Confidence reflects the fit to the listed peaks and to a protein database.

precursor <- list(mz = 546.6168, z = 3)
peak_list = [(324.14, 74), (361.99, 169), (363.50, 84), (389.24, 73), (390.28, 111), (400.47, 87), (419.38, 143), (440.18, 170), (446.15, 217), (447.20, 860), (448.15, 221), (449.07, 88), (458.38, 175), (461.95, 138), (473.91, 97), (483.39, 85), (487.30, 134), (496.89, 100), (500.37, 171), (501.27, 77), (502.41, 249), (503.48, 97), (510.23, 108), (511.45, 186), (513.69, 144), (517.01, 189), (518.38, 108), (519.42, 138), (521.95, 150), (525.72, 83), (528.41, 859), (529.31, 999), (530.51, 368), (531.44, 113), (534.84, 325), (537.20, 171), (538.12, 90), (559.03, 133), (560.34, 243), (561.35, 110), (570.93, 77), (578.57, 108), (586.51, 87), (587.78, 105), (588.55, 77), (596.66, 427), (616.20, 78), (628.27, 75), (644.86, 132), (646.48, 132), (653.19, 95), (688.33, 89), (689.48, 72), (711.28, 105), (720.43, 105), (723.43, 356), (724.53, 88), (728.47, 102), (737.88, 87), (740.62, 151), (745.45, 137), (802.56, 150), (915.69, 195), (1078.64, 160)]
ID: GTSASELVGLYLGN[+0.9840]GAK
Confidence: fairly high
Elemental formula: C71H116N18O26
Precursor mass error: -1.4 ppm
Bond coverage: 8 of 16
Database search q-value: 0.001
Precursor neutral mass: 1636.829 Da
Order taken from the database: G1-T2, S3-L7, N14-K17
What each peak is: y(4) (390.28), y(5) (447.20), y(5) M+1 (448.15), b(10)++ (458.38), y(10)++ (496.89), y(6) (560.34), y(6) M+1 (561.35), b(12)++ (596.66), b(7)-H2O (628.27), b(7) (646.48), y(7) (723.43), y(7) M+1 (724.53), y(15)++ (740.62), b(8) (745.45), b(9) (802.56), b(10) (915.69), b(11) (1078.64)

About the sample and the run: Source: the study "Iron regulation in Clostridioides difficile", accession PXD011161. The sample analysed here came from Clostridioides difficile 050-P50-2011. Cleavage enzyme: trypsin. Spectra were recorded on LTQ Orbitrap Elite using CID fragmentation. The fragment scans are low resolution (about ±0.5 m/z).